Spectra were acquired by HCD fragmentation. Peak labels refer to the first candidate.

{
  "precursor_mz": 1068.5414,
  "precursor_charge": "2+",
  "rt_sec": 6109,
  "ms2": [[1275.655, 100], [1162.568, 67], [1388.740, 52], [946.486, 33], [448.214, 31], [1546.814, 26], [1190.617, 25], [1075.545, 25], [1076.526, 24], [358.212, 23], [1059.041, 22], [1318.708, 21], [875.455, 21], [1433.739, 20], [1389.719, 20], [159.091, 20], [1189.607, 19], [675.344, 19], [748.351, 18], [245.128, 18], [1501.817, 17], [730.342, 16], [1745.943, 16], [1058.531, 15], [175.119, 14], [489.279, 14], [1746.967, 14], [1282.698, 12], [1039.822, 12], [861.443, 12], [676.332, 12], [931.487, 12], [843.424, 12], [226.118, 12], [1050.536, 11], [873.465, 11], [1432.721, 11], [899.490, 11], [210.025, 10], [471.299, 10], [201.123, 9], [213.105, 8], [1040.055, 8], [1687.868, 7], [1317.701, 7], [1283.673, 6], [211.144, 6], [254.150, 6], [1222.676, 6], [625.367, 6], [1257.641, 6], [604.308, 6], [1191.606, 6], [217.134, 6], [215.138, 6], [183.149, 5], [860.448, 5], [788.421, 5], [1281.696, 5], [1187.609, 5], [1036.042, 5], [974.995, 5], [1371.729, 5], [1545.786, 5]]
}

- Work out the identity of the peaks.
  1275.655 [y12], 1162.568 [y11], 1388.740 [y13], 946.486 [y9], 1190.617 [b11], 1075.545 [y10], 358.212 [PFL internal], 875.455 [y8], 675.344 [y6], 748.351 [b7], 245.128 [y2-NH3], 1501.817 [y14], 730.342 [b7-H2O], 1745.943 [y16], 1058.531 [y10-NH3], 175.119 [y1], 489.279 [y4], 861.443 [b8], 843.424 [b8-H2O], 873.465 [y16++], 471.299 [PFLI internal], 201.123 [LS internal], 1257.641 [y12-H2O], 604.308 [y5], 788.421 [y7], 1371.729 [y13-NH3]

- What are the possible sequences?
  - SDTSPFLILSEASLADLNSR - 0.99

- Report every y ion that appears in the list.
  y1, y4, y5, y6, y7, y8, y9, y10, y11, y12, y13, y14 and y16.

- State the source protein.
  Mitochondrial amidoxime-reducing component 1 (MTARC1, Q5VT66), residues 208 to 227.

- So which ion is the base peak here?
  m/z 1275.655 is y12: the last 12 residues (LSEASLADLNSR), charge 1+.

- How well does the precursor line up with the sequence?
  The theoretical m/z is 1068.5446, which gives an error of -3.0 ppm.